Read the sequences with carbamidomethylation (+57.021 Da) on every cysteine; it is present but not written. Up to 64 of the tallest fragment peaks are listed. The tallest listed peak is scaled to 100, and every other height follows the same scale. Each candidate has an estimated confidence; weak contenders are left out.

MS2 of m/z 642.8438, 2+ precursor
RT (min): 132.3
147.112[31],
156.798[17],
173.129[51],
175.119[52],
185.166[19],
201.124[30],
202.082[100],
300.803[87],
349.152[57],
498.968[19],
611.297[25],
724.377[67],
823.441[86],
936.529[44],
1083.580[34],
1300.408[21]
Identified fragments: 175.119 = y1 +R; 611.297 = y4 +CYL; 724.377 = y5 +L; 823.441 = y6 +V; 936.529 = y7 +L; 202.082 = b2 +SN; 349.152 = b3 +F
Proposed sequence: SNFLVLCYLR
Certainty: 99%
Mods: only the fixed ones; Calculated monoisotopic mass: 1283.6696 Da; Error: +2.7 ppm; Cleavages seen: 6 of 9; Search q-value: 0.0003; Taxon: Rattus norvegicus; Neutral mass: 1283.673 Da

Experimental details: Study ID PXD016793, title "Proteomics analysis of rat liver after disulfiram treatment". The origin of the sample is Rattus norvegicus. The study asks how long-term dietary disulfiram changes the liver proteome in relation to its anti-obesity effects. Male Sprague-Dawley rats were fed standard diet alone or supplemented with a low or high dose of disulfiram for 12 weeks (8 per group). Livers were analysed by label-free proteomics. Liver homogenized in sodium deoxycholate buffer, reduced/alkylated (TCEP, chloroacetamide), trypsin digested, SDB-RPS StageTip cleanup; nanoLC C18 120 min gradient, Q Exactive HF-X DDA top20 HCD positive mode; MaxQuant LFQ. Experimental condition: strain: Sprague-Dawley; material: liver; treatment: none (standard diet alone); dose: 0 mg/kg body weight; medium: standard diet; time: 12 weeks. Enzymatic digestion was performed using trypsin. Fragmented by HCD.